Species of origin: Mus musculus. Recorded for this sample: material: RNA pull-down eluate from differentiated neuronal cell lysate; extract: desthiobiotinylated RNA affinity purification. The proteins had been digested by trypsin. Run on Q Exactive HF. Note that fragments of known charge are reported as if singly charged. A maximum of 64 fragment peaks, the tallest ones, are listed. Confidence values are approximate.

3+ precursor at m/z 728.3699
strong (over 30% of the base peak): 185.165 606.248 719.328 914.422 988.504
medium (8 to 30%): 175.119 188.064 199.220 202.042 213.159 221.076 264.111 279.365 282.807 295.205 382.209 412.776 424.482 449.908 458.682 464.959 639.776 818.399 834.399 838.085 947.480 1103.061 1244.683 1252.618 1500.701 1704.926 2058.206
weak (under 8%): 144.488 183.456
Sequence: GAGTLGGPSTDPLAGLVLSDNDR - 90%
Mass error: +0.6 ppm
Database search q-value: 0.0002
Species: Mus musculus
Residues the ladder does not order: G1-D11, P12-A14, S19-D22
Labelled peaks:
y1	175.119
internal-LV-CO	185.165
internal-LV	213.159
b5-H2O	382.209
y5	606.248
y6	719.328
y7	818.399
b11	914.422
y9	988.504
b15	1252.618